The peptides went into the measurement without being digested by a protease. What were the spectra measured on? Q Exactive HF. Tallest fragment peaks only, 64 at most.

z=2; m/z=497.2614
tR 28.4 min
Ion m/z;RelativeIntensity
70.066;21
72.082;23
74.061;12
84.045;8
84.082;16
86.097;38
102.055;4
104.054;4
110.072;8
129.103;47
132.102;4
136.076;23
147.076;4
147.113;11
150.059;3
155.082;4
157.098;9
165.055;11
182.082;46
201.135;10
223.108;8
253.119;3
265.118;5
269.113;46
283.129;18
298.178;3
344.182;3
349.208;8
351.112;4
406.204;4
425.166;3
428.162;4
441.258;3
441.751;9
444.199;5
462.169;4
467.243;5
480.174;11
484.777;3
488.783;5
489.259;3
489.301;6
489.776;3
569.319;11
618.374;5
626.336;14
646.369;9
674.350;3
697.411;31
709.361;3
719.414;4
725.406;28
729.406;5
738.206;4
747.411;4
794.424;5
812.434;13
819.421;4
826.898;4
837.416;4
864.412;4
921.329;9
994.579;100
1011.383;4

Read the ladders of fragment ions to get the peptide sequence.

The precursor sits at m/z 497.2614 with charge 2+, so the neutral mass is 992.508 Da.

y series | from C-terminus | start H2O + H+ (19.018):
y1 182.082: +163.064 = Y
y2 269.113: +87.031 = S
y? 709.361: +440.248 = a gap that this step does not resolve
y? 837.416: +128.055 = Q
Last y ion to MH+: 156.10 = a gap that may be R, or G + V (this step gives no order)

b-ion series, N-terminus onward, starting at 1.007 (a proton):
b? 157.098: +156.091 = a gap that may be R, or G + V (this step gives no order)
b? 441.258: +284.160 = a gap that may be Q + R (this step gives no order)
b? 569.319: +128.061 = Q
b? 626.336: +57.017 = G
b? 725.406: +99.070 = V
b? 812.434: +87.028 = S
From the final b ion to the full peptide (MH+, water subtracted): 163.07 = Y

b 441.258 plus y 709.361 differs from the neutral mass plus two protons by 156.10 = R

The steps fix [156.091]QRQGVSY, where a mass stands for residues that they leave open.

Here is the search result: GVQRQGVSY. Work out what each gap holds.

156.091 = GV (calculated 156.090)
Whole peptide: calculated 992.504 Da, measured 992.508.

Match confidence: 99%
Identified fragments:
- y1, 182.082
- y2, 269.113
- y6, 709.361
- y7, 837.416
- b2, 157.098
- b4, 441.258
- b5, 569.319
- b6, 626.336
- b7, 725.406
- b8, 812.434
- y7-H2O, 819.421
- b8-H2O, 794.424
- a2, 129.103
- a7, 697.411
- Imm-V, 72.082
- Imm-Q-NH3, 84.045
- Imm-Y, 136.076